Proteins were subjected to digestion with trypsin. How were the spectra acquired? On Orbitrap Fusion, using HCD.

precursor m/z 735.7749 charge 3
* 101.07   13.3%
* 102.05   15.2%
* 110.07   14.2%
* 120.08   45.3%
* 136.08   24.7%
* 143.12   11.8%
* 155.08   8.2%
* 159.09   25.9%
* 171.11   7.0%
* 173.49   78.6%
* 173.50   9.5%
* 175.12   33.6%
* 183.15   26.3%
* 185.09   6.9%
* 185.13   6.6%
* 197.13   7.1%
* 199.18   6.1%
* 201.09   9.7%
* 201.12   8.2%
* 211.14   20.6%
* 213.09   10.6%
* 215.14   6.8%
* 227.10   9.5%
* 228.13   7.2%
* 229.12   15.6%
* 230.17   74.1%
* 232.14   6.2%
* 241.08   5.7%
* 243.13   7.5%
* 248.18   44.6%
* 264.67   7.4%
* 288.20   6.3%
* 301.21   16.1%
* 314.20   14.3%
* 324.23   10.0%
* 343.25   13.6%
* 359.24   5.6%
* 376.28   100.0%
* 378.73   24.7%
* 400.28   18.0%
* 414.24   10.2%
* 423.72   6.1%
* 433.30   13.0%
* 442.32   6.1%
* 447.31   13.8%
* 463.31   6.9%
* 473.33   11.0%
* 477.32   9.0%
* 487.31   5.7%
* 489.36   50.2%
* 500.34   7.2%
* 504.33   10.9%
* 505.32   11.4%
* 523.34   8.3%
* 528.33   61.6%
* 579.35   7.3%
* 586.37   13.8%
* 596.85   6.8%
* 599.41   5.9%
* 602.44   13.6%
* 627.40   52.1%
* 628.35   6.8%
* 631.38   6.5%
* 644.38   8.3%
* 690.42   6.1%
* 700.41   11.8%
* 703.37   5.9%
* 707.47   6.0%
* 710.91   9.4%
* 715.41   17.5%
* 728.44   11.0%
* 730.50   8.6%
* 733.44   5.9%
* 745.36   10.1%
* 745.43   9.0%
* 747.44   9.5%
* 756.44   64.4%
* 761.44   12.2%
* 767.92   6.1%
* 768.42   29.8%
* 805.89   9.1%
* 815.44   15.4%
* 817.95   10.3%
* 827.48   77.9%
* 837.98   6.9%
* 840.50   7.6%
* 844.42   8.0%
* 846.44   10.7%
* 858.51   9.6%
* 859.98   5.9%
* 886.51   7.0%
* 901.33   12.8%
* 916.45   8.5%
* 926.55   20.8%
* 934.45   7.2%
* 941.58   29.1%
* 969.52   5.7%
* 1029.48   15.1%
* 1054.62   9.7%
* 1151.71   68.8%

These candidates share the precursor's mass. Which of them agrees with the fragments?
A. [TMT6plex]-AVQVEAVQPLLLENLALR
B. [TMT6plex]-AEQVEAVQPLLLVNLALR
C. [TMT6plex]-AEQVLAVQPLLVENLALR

Option A. b and y ions matched: 14 for A, 5 for B and 6 for C.

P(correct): 0.99
Marked peaks:
m/z 101.07: imm(Q)
m/z 102.05: imm(E)
m/z 175.12: y1
m/z 230.17: cleaved tag
m/z 288.20: y2
m/z 301.21: b1
m/z 324.23: internal-PLL
m/z 359.24: y3
m/z 400.28: b2
m/z 500.34: a3
m/z 528.33: b3
m/z 586.37: y5
m/z 599.41: a4
m/z 627.40: b4
m/z 631.38: y11-H2O 2+
m/z 715.41: y6
m/z 756.44: b5
m/z 827.48: b6
m/z 926.55: b7
m/z 941.58: y8
m/z 1151.71: y10